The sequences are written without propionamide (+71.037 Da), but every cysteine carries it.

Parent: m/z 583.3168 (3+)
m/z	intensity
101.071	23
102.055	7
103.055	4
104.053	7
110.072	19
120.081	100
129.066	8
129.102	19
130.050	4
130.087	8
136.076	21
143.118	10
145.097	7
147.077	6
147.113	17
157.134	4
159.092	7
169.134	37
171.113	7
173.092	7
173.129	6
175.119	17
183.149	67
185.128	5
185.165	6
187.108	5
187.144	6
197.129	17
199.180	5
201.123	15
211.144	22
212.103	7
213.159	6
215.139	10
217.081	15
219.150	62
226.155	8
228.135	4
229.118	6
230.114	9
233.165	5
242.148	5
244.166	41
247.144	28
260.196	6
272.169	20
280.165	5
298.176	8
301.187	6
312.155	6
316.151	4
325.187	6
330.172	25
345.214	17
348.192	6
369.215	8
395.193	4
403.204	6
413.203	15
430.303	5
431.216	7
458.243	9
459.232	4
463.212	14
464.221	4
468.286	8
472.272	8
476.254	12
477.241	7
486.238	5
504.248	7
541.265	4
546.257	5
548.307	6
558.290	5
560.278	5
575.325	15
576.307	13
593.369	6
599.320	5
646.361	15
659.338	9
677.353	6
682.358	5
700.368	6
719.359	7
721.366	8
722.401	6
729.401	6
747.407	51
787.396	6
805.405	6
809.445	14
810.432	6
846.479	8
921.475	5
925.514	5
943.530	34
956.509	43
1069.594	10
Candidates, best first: {"FVTDLTQPVTAVMTPK": "secure, 99%"}
Calculated monoisotopic mass: 1746.9226 Da; Precursor error: +3.4 ppm; Explained intensity: 60%; Bonds covered: 13 of 15; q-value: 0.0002; Observed mass: 1746.929 Da; Order not fixed by the main ion series: F1-V2, D4-L5
Marked peaks: 101.071 = immonium Q, 104.053 = immonium M, 120.081 = immonium F, 129.102 = y1-H2O, 130.087 = y1-NH3, 143.118 = int(AV-CO), 145.097 = int(TA-CO), 147.113 = y1, 169.134 = int(PV-CO), 171.113 = int(AV), 173.092 = int(TA), 173.129 = int(VT-CO), 187.144 = int(LT-CO), 197.129 = int(PV), 201.123 = int(VT), 215.139 = int(LT), 217.081 = int(TD), 219.150 = a2, 226.155 = y2-H2O, 229.118 = int(DL), 230.114 = y4-NH3 2+, 244.166 = y2, 247.144 = b2, 280.165 = int(PVT-H2O), 298.176 = int(PVT), 316.151 = int(VTD), 325.187 = int(QPV), 345.214 = y3, 348.192 = b3, 369.215 = int(PVTA), 403.204 = int(TAVM), 431.216 = int(TDLT), 458.243 = y4-H2O, 459.232 = y4-NH3, 472.272 = y9 2+, 476.254 = y4, 548.307 = a5, 558.290 = b5-H2O, 575.325 = y5, 576.307 = b5, 599.320 = int(PVTAVM), 646.361 = y6, 659.338 = b6-H2O, 677.353 = b6, 729.401 = y7-H2O, 747.407 = y7, 787.396 = b7-H2O, 805.405 = b7, 846.479 = y8, 925.514 = y9-H2O, 943.530 = y9

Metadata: Digestion was done with trypsin. Instrument = Q Exactive.